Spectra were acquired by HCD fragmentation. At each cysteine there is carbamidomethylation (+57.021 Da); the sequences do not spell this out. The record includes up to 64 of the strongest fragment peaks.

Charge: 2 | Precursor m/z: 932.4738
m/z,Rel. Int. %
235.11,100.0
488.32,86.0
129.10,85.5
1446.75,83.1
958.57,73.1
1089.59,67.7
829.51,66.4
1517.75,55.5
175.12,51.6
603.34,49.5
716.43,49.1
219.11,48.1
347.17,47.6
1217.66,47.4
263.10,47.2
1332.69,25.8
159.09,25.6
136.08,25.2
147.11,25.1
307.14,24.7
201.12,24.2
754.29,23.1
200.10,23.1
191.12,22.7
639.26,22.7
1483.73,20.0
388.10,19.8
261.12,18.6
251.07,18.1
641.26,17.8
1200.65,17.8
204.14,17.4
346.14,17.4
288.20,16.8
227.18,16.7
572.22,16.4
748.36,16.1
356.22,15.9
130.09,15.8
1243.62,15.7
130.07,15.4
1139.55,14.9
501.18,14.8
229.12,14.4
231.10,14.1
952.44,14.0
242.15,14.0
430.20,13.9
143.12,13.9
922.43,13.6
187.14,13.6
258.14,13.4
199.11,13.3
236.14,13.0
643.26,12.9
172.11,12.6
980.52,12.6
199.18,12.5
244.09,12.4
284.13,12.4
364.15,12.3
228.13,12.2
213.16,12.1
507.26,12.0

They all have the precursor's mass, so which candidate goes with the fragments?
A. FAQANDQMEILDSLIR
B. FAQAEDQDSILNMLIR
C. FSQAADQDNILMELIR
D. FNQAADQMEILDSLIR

Choice A (FAQANDQMEILDSLIR). b and y ions that find a matching peak: 14 for A, 6 for B, 3 for C and 10 for D.

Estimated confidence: very high
Matched peaks: 172.11 -> AQ-CO internal | 175.12 -> y1 | 191.12 -> a2 | 199.18 -> IL-CO internal | 200.10 -> AQ internal | 201.12 -> SL internal | 219.11 -> b2 | 227.18 -> IL internal | 229.12 -> LD internal | 244.09 -> DQ internal | 288.20 -> y2 | 347.17 -> b3 | 356.22 -> EIL internal | 488.32 -> y4 | 603.34 -> y5 | 716.43 -> y6 | 829.51 -> y7 | 958.57 -> y8 | 1089.59 -> y9 | 1200.65 -> y10-NH3 | 1217.66 -> y10 | 1332.69 -> y11 | 1446.75 -> y12 | 1517.75 -> y13